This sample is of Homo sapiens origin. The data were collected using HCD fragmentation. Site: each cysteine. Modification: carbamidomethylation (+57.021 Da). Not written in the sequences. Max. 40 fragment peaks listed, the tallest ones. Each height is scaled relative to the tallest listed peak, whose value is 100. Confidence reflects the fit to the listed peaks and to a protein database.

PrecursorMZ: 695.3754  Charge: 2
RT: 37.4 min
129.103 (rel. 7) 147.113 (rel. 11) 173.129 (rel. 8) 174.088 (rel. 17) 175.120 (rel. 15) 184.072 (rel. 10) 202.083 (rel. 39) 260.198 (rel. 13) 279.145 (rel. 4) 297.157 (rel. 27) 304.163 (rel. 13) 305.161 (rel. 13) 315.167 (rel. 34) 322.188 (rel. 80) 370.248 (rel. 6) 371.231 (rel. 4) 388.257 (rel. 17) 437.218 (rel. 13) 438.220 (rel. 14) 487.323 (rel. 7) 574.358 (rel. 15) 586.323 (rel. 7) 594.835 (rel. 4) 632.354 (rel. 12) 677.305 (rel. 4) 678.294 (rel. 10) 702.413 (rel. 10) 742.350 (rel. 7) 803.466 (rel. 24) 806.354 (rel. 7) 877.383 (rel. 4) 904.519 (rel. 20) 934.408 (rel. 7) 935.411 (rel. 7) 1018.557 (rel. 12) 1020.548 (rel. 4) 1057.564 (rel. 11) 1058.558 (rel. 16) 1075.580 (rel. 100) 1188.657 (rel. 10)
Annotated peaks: y1-H2O at 129.103, y1 at 147.113, a2 at 174.088, b2-H2O at 184.072, b2 at 202.083, y2 at 260.198, b3-H2O at 297.157, b3 at 315.167, y3-H2O at 370.248, y3-NH3 at 371.231, y3 at 388.257, y4 at 487.323, y5 at 574.358, y11-NH3²⁺ at 586.323, y11²⁺ at 594.835, y6 at 702.413, y7 at 803.466, y8 at 904.519, y9 at 1018.557, y10-H2O at 1057.564, y10-NH3 at 1058.558, y10 at 1075.580, y11 at 1188.657
Match: NSIGNTTQSVQLK - 99%
Modified residues: none
Calculated mass: 1388.7260 Da
Explained intensity: 65%
Cleavages seen: 11 of 12
From protein: Interleukin-18 receptor accessory protein (IL18RAP, O95256)
Location: 341-353
Protein's organism: Homo sapiens
Order not shown by the fragments: N1-S2